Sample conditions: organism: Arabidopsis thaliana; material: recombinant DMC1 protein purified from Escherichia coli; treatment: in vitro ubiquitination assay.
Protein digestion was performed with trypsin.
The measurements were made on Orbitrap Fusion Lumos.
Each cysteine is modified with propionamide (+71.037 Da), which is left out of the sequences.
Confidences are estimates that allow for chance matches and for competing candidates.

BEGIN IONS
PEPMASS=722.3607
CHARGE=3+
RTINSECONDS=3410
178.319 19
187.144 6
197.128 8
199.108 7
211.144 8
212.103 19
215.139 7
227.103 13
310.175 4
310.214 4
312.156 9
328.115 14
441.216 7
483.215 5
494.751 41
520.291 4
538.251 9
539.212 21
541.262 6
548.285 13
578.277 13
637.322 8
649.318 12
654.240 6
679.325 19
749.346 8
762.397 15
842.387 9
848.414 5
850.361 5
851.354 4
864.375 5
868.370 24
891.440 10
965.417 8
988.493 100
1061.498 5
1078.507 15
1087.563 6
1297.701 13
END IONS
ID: LTDPNPDDPLVPEIAHMYK
ID confidence: confident
Mods: none; Calculated mass: 2164.0511 Da; Precursor mass error: +4.3 ppm; Explained intensity: 86%; Bonds covered: 12 of 18; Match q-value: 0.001; Specificity: one end was not made by the enzyme; Order taken from the database: L1-T2, D3-N5, P6-D8, Y18-K19
Ion assignments: 187.144 a2+, 197.128 b2-H2O+, 199.108 internal PE-CO, 211.144 internal PL, 212.103 internal PN, 215.139 b2+, 227.103 internal PE, 310.175 y2+, 310.214 internal PLV, 312.156 b3-H2O+, 328.115 internal PDD, 441.216 y3+, 494.751 y8++, 538.251 internal PDDPL, 539.212 internal PNPDD, 541.262 b5+, 548.285 internal PEIAH, 578.277 y4+, 637.322 internal PDDPLV, 649.318 y5+, 679.325 internal PEIAHM, 762.397 y6+, 850.361 b8-H2O+, 868.370 b8+, 891.440 y7+, 965.417 b9+, 988.493 y8+, 1078.507 b10+, 1087.563 y9+, 1297.701 y11+